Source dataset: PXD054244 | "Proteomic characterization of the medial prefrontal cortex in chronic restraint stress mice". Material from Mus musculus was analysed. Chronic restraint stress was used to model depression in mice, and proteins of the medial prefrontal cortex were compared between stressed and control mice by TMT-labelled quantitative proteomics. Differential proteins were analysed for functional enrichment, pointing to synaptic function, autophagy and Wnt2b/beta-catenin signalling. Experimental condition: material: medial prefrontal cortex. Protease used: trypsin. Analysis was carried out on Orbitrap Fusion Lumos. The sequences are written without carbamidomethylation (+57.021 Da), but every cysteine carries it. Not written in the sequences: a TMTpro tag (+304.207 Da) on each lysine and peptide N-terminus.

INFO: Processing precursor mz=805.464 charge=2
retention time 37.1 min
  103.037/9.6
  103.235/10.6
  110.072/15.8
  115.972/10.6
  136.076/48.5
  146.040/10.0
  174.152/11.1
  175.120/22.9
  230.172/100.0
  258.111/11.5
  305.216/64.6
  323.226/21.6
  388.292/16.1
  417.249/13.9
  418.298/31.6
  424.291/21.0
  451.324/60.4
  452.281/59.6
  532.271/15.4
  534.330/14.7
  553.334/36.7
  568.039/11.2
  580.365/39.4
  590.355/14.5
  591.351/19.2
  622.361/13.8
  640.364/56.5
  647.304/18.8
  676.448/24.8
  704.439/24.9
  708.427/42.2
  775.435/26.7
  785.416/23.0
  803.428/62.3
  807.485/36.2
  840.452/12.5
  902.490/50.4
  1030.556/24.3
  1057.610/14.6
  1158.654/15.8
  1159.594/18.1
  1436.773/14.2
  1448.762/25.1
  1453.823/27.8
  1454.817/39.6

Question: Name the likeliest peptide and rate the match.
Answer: FTSYVQEK, 99%

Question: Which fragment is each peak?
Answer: 136.076 (immonium Y), 258.111 (QE internal), 305.216 (cleaved tag), 424.291 (a1+), 451.324 (y1+), 452.281 (b1+), 553.334 (b2+), 580.365 (y2+), 622.361 (b3-H2O+), 640.364 (b3+), 708.427 (y3+), 775.435 (a4+), 785.416 (b4-H2O+), 803.428 (b4+), 807.485 (y4+), 902.490 (b5+), 1030.556 (b6+), 1158.654 (y7+), 1159.594 (b7+)